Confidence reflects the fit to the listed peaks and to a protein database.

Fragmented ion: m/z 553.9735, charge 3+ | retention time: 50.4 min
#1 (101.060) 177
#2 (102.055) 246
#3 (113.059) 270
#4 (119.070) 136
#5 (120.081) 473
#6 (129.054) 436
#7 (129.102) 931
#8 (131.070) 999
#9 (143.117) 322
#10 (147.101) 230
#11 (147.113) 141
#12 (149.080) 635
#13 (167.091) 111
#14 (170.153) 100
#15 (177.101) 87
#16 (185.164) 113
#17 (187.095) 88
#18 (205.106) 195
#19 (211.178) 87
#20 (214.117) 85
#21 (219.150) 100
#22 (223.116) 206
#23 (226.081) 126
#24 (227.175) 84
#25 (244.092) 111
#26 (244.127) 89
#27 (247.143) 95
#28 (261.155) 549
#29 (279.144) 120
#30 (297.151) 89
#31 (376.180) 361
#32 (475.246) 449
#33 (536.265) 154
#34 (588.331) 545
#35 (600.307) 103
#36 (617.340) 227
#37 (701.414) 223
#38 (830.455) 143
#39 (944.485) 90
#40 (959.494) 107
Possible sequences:
#1 GLKGFNVNELLVDNK (confidence 99%)
Mods: none
Chemical formula: C74H122N20O23
Monoisotopic mass: 1658.8992 Da
Cleavages seen: 8 of 14
Fragment assignments:
102.055,E immonium
120.081,F immonium
129.102,y1-18
143.117,a2
147.113,y1
244.127,y2-17
261.155,y2
376.180,y3
475.246,y4
588.331,y5
600.307,b6-17
617.340,b6
701.414,y6
830.455,b8
959.494,b9

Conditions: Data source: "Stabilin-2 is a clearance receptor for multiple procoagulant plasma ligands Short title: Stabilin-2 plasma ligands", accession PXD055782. This sample is of Homo sapiens origin. Experimental condition: material: cultured cells incubated with human plasma; treatment: human plasma and biotin (TurboID proximity labeling); extract: streptavidin pull-down of biotinylated proteins. For digestion, trypsin was used. Tandem mass spectra were obtained on Q Exactive by means of HCD fragmentation.